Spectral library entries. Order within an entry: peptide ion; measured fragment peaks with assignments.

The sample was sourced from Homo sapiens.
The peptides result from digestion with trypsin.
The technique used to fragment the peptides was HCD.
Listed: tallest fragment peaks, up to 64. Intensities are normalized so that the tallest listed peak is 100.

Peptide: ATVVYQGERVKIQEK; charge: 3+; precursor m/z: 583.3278
    mz[100.076]=27
    mz[101.072]=9 = immonium Q
    mz[102.055]=7 = immonium E
    mz[110.061]=10
    mz[110.072]=12
    mz[115.087]=5
    mz[120.081]=11
    mz[127.087]=10
    mz[129.102]=100 = y1-H2O+
    mz[130.086]=21 = y1-NH3+
    mz[133.043]=8
    mz[133.061]=8
    mz[136.076]=49 = immonium Y
    mz[141.103]=5
    mz[145.097]=37 = a2+
    mz[147.113]=24 = y1+
    mz[155.081]=14 = b2-H2O+
    mz[155.118]=10
    mz[171.149]=31 = internal VV-CO
    mz[173.092]=26 = b2+
    mz[173.128]=26 = internal TV-CO
    mz[175.119]=8
    mz[181.097]=11
    mz[183.113]=13 = internal TV-H2O
    mz[183.149]=8
    mz[186.124]=13
    mz[199.144]=12 = internal VV
    mz[200.139]=26
    mz[201.124]=12 = internal TV
    mz[209.129]=5
    mz[211.143]=7
    mz[235.144]=15
    mz[240.134]=13
    mz[254.150]=41 = b3-H2O+
    mz[258.145]=26 = y2-H2O+
    mz[272.162]=5 = b3+
    mz[276.154]=16 = y2+
    mz[290.147]=5
    mz[292.129]=9 = internal YQ
    mz[386.201]=10 = y3-H2O+
    mz[387.186]=14 = y3-NH3+
    mz[404.215]=8 = y3+
    mz[517.299]=11 = y4+
    mz[543.815]=9 = y9++
    mz[599.385]=9
    mz[607.847]=10 = y10++
    mz[674.859]=5
    mz[680.380]=6 = y11-H2O++
    mz[680.872]=8
    mz[689.378]=52 = y11++
    mz[730.403]=5 = y12-NH3++
    mz[738.912]=40 = y12++
    mz[788.447]=18 = y13++
    mz[861.460]=7
    mz[940.524]=9
    mz[960.533]=7
    mz[974.550]=5
    mz[1068.580]=7
    mz[1073.622]=5
    mz[1086.615]=12
    mz[1087.632]=7
    mz[1102.595]=5
    mz[1173.659]=5
    mz[1214.666]=5
Estimated probability: 0.99

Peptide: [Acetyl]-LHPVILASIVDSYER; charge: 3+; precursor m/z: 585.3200
    mz[128.107]=9 = a1+
    mz[129.102]=27
    mz[130.086]=14
    mz[136.076]=33 = immonium Y
    mz[143.118]=20
    mz[147.113]=26
    mz[155.118]=16
    mz[159.091]=14
    mz[169.133]=11
    mz[171.113]=16
    mz[173.129]=16
    mz[175.119]=30 = y1+
    mz[183.112]=12
    mz[185.092]=9
    mz[185.164]=16
    mz[197.128]=18
    mz[199.180]=13
    mz[200.139]=100
    mz[201.086]=8
    mz[201.123]=21
    mz[204.134]=10
    mz[213.087]=57
    mz[213.159]=9
    mz[215.139]=10
    mz[228.134]=32
    mz[229.155]=8
    mz[230.113]=9
    mz[242.149]=8
    mz[247.155]=8
    mz[254.149]=12
    mz[260.197]=11
    mz[275.150]=19 = b2-H2O+
    mz[284.124]=22
    mz[293.161]=15 = b2+
    mz[310.211]=15 = internal PVI
    mz[326.172]=16
    mz[423.295]=8 = internal PVIL
    mz[467.225]=8 = y3+
    mz[489.281]=11 = b4+
    mz[510.337]=8
    mz[519.242]=10
    mz[554.256]=60 = y4+
    mz[588.354]=12
    mz[602.368]=31 = b5+
    mz[650.278]=15
    mz[669.283]=86 = y5+
    mz[701.428]=10
    mz[715.449]=18 = b6+
    mz[763.366]=17
    mz[768.351]=96 = y6+
    mz[772.460]=9
    mz[786.487]=15 = b7+
    mz[837.492]=8
    mz[855.510]=32 = b8-H2O+
    mz[868.415]=8
    mz[869.420]=8
    mz[873.513]=11 = b8+
    mz[881.427]=12 = y7+
    mz[887.495]=16
    mz[968.445]=14
    mz[982.499]=8
    mz[1039.495]=7 = y9+
    mz[1127.614]=19
    mz[1128.611]=38
Estimated probability: 0.99